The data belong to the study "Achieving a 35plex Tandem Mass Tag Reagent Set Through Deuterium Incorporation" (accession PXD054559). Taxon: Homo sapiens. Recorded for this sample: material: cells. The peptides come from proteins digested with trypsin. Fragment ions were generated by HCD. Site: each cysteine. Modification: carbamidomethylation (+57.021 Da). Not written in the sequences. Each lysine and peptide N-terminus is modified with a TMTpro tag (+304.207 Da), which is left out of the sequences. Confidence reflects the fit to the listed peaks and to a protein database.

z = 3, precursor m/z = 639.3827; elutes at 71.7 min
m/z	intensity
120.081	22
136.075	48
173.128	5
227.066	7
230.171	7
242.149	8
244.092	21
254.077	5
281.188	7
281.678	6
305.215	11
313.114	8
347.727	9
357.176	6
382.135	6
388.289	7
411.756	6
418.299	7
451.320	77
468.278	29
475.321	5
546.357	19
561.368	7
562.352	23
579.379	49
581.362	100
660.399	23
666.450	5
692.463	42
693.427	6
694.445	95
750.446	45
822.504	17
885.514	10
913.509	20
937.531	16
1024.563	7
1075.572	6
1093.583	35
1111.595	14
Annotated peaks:
* 451.320 = y1
* 579.379 = y2
* 692.463 = y3
* 468.278 = b1
* 581.362 = b2
* 694.445 = b3
* 822.504 = b4
* 937.531 = b5
* 1024.563 = b6
* 1111.595 = b7
* 561.368 = y2-H2O
* 562.352 = y2-NH3
* 281.678 = y2-NH3++
* 1093.583 = b7-H2O
* 666.450 = a3
* 242.149 = IQ internal
* 244.092 = QD internal
* 357.176 = IQD internal
* 136.075 = Imm-Y
* 305.215 = intact tag
Matches: {"YLIQDSSILQK": "confident"}
Modified residues: only the fixed ones
Precursor error: -0.7 ppm
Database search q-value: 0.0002
Protein: Rapamycin-insensitive companion of mTOR (RICTOR, Q6R327)